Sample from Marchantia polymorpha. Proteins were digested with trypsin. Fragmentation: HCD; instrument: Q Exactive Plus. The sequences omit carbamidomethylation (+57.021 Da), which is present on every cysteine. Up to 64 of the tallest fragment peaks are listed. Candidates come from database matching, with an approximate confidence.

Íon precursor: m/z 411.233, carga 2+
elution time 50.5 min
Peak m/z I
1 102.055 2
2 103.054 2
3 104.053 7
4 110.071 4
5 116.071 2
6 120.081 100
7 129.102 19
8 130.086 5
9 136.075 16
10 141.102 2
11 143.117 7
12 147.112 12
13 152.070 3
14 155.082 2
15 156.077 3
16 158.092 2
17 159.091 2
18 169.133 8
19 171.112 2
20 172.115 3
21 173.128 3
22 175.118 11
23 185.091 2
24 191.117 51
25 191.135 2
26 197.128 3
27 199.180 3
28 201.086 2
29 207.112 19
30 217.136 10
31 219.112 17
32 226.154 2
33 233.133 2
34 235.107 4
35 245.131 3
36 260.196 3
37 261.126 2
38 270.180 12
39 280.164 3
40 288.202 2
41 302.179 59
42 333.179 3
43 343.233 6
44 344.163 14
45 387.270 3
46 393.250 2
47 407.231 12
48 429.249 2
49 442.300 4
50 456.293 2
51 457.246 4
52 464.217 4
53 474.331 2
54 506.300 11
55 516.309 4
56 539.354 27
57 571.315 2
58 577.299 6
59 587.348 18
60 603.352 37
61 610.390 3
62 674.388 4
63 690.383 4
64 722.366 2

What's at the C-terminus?
It is lysine (K).

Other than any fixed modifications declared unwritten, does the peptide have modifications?
Yes. Mods: oxidation on M5.

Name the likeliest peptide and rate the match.
- FAPVM(ox)LK | 0.99

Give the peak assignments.
120.081 is F immonium | 302.179 is y5++ | 191.117 is a2 | 603.352 is y5 | 539.354 is y5-CH4SO | 129.102 is y1-H2O | 219.112 is b2 | 344.163 is internal PVM(ox) | 407.231 is y3 | 270.180 is y5-CH4SO++ | 147.112 is y1 | 506.300 is y4 | 169.133 is internal PV-CO | 104.053 is M immonium | 343.233 is y3-CH4SO | 130.086 is y1-NH3 | 674.388 is y6 | 457.246 is internal PVM(ox)L | 442.300 is y4-CH4SO | 197.128 is internal PV | 610.390 is y6-CH4SO | 260.196 is y2 | 261.126 is internal M(ox)L | 233.133 is internal M(ox)L-CO

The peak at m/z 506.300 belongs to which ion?
m/z 506.300 is labelled y4, which refers to the last 4 residues (VMLK), charge 1+.

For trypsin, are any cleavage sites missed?
No missed sites.